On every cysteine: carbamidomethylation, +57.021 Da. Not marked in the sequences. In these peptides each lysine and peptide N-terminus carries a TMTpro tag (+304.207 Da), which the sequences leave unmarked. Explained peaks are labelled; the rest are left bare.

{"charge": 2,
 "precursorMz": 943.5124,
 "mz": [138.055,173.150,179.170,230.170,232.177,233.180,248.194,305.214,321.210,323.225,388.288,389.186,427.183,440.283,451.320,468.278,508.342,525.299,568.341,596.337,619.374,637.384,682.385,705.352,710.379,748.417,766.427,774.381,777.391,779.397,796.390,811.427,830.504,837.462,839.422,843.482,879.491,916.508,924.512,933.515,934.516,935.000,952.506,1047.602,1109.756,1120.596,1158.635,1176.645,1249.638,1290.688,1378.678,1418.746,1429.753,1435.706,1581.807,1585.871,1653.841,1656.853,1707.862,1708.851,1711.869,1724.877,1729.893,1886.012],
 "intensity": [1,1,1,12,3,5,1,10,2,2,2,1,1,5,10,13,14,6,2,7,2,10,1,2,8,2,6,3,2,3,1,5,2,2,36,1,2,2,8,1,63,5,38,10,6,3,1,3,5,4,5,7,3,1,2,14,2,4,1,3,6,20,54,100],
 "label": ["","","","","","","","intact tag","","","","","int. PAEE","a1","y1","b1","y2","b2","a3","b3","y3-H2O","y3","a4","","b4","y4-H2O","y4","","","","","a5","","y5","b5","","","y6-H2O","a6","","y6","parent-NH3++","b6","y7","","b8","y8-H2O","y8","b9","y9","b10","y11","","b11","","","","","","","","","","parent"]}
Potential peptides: {"YGANELPAEEGK": "confident, 99%"}
Modified residues: only the fixed ones; Elemental formula: C71[13C]14H134N16[15N]4O27; Monoisotopic mass: 1885.0078 Da; Mass error: +1.3 ppm; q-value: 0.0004; From protein: Calcium-transporting ATPase (LOC103064543, A0A9F2R5E0); Neutral mass: 1885.010 Da; Order not fixed by the main ion series: none

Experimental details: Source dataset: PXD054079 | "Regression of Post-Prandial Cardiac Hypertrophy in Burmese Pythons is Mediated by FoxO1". Origin (species): Python bivittatus. Experimental condition: material: heart ventricle tissue; mixed: pooled feeding timepoints (TMT multiplex). Digestion enzyme: trypsin. The peptides were measured on Q Exactive HF-X. Note that fragments of known charge are reported as if singly charged.